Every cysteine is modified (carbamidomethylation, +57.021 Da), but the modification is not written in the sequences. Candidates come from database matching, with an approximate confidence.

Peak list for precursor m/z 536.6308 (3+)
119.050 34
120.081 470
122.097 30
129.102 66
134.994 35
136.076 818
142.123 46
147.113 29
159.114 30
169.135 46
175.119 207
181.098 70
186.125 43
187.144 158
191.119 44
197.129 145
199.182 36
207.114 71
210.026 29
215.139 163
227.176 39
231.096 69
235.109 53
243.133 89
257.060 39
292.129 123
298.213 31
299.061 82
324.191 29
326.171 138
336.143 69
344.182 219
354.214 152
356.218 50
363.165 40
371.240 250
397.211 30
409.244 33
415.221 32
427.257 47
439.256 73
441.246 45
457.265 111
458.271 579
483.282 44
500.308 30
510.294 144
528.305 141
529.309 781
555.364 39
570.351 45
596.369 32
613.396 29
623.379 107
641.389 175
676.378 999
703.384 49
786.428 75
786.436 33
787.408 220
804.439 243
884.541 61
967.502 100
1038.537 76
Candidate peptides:
1. LTELLAYQFASPVR, 0.99
Elemental formula: C75H118N18O21 | Theoretical neutral mass: 1606.8719 Da | Precursor error: -0.8 ppm | Share of listed intensity explained: 84% | Bond coverage: 10 of 13 | Source protein: Fatty acid synthase subunit alpha (FAS2, P19097) | Termini: one end was not made by the enzyme
Identified fragments:
119.050 34 unassigned
120.081 470 imm. F
122.097 30 unassigned
129.102 66 unassigned
134.994 35 unassigned
136.076 818 imm. Y
142.123 46 unassigned
147.113 29 unassigned
159.114 30 unassigned
169.135 46 unassigned
175.119 207 y1
181.098 70 unassigned
186.125 43 y3^2+
187.144 158 a2
191.119 44 unassigned
197.129 145 b2-H2O
199.182 36 int. LL-CO
207.114 71 int. AY-CO
210.026 29 unassigned
215.139 163 b2
227.176 39 int. LL
231.096 69 int. TE
235.109 53 int. AY
243.133 89 int. EL
257.060 39 unassigned
292.129 123 int. YQ
298.213 31 int. LLA
299.061 82 unassigned
324.191 29 unassigned
326.171 138 b3-H2O
336.143 69 unassigned
344.182 219 b3
354.214 152 y3-NH3
356.218 50 int. ELL
363.165 40 int. AYQ
371.240 250 y3
397.211 30 unassigned
409.244 33 unassigned
415.221 32 unassigned
427.257 47 int. ELLA
439.256 73 b4-H2O
441.246 45 y4-NH3
457.265 111 b4
458.271 579 y4
483.282 44 unassigned
500.308 30 unassigned
510.294 144 unassigned
528.305 141 unassigned
529.309 781 y5
555.364 39 unassigned
570.351 45 b5
596.369 32 unassigned
613.396 29 a6
623.379 107 b6-H2O
641.389 175 b6
676.378 999 y6
703.384 49 unassigned
786.428 75 y7-H2O
786.436 33 b7-H2O
787.408 220 y7-NH3
804.439 243 p^2+
884.541 61 unassigned
967.502 100 y8
1038.537 76 y9

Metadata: The study covers Chlamydomonas reinhardtii and Saccharomyces cerevisiae. Sample conditions: material: cell lysate; medium: full medium with 2% glucose; extract: GFP-Trap co-immunoprecipitation, on-bead tryptic digest. Cleaved with trypsin. Recorded on Q Exactive HF. Peaks come from MaxQuant's processed lists, in which most multiply charged fragments are given as 1+.